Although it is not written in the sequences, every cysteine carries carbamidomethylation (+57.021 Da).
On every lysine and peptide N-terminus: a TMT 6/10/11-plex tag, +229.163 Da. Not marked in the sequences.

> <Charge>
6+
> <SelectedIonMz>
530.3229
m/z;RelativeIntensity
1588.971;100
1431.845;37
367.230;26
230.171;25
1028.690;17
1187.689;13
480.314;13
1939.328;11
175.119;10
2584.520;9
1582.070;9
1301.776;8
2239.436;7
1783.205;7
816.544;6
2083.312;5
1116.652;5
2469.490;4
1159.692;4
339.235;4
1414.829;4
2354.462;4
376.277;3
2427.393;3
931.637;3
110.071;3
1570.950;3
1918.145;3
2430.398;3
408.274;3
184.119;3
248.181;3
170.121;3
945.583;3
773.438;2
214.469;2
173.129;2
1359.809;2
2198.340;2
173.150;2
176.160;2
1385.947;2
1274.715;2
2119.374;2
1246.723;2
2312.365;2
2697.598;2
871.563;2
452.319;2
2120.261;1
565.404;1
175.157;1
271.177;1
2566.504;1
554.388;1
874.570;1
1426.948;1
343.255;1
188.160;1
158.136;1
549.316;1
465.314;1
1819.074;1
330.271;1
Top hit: HLLDDN[+0.9840]GQDKPVKPPTKK
Confidence in the match: good, 95%
Chemical formula: C129[13C]20H247N30[15N]5O39
Calculated monoisotopic mass: 3175.8943 Da
Precursor error: -0.2 ppm
Intensity explained: 36%
Taxon: Homo sapiens
Neutral mass: 3175.894 Da
Matched peaks: 110.071 is imm(H) | 184.119 is b1++ | 230.171 is intact tag | 339.235 is a1 | 367.230 is b1 | 376.277 is y1 | 452.319 is a2 | 480.314 is b2 | 554.388 is int. KPV | 565.404 is a3 | 931.637 is y4 | 1028.690 is y5 | 1385.947 is y6 | 1582.070 is y8 | 1939.328 is y9 | 2239.436 is y12 | 2354.462 is y13 | 2469.490 is y14 | 2566.504 is y15-H2O | 2584.520 is y15 | 2697.598 is y16

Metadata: Biological source: Homo sapiens. Proteolysis was carried out with trypsin. Acquisition instrument: Q Exactive HF-X. Note that fragments of known charge are reported as if singly charged.